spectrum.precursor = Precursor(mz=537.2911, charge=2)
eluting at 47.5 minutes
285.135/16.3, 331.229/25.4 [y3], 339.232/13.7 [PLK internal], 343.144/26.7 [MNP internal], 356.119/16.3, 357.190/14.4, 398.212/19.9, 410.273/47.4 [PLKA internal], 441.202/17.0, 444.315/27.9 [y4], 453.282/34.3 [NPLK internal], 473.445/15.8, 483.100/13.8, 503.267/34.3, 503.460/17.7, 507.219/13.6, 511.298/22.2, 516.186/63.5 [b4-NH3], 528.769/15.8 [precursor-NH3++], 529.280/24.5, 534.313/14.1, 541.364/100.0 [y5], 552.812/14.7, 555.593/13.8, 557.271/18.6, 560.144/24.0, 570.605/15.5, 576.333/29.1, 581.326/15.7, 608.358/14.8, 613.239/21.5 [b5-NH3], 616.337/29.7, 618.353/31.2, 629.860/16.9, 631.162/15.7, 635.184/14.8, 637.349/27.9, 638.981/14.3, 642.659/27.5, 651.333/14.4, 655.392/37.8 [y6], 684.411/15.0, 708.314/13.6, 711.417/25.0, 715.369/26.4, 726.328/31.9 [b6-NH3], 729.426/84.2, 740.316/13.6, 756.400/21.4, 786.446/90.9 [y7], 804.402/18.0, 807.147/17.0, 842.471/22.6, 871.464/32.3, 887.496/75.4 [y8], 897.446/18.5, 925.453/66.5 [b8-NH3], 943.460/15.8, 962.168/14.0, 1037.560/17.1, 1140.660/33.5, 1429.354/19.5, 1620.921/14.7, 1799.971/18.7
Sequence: WTMNPLKAL (confidence 99%)
Elemental formula: C50H80N12O12S | Error: -5.9 ppm | Intensity explained: 40% | Cleavages seen: 6 of 8 | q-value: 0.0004 | Protein match: Serine-protein kinase ATM (ATM, Q13315) | Protein positions: 2960-2968 | Organism: Homo sapiens | Precursor neutral mass: 1072.568 Da | Order not shown by the fragments: K7-L9

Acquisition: Derived from Homo sapiens. The sample: material: pleural effusion cells; clinical group: epithelioid malignant pleural mesothelioma; extract: HLA class I peptides (W6/32 immunoprecipitation). Protease: none. These spectra were measured on Bruker Daltonics timsTOF series.